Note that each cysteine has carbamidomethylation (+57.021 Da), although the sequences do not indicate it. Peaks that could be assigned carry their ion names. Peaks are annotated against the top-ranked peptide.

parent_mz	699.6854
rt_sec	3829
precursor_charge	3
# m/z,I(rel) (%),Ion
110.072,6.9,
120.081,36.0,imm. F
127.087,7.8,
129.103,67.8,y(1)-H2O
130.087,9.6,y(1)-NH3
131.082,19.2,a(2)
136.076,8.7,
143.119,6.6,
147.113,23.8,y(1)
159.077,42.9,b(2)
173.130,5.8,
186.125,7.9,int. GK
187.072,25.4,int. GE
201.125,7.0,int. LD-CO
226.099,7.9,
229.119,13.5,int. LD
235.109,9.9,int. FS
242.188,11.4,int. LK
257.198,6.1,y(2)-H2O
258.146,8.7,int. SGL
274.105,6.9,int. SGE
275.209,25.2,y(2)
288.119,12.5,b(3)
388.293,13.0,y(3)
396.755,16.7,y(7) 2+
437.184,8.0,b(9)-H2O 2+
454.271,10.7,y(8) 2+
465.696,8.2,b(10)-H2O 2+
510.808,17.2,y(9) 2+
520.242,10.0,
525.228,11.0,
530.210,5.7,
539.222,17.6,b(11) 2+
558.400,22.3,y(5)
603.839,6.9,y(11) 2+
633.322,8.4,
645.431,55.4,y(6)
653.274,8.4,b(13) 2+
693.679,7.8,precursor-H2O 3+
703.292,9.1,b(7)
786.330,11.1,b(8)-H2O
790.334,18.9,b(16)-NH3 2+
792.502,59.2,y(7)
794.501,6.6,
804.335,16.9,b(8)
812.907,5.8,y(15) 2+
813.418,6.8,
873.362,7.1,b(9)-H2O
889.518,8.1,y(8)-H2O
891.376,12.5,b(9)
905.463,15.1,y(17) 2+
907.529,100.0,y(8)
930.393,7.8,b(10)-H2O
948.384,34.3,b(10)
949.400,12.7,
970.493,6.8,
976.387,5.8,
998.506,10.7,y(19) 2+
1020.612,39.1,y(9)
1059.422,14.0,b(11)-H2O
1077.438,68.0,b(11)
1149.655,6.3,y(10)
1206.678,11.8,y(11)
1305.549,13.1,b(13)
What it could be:
  TGEGKDDTSGELDFSGLLKK, high, 99%
Molecular formula: C89H145N23O35
Precursor mass error: +3.3 ppm
Backbone bonds with an ion: 16 of 19
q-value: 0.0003
From protein: Myosin-binding protein C, fast-type isoform X1 (MYBPC2, A0A6J0UT60)
Position in protein: 170-189
Taxon: Pogona vitticeps
Observed mass: 2096.034 Da
Order not fixed by the main ion series: G4-K5, G16-L17

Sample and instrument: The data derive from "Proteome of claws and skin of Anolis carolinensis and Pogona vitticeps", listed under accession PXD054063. The study covers Anolis carolinensis and Pogona vitticeps. Recorded for this sample: material: back skin. Digestion enzyme: trypsin. Fragmentation by HCD; spectra measured on Orbitrap Exploris 480.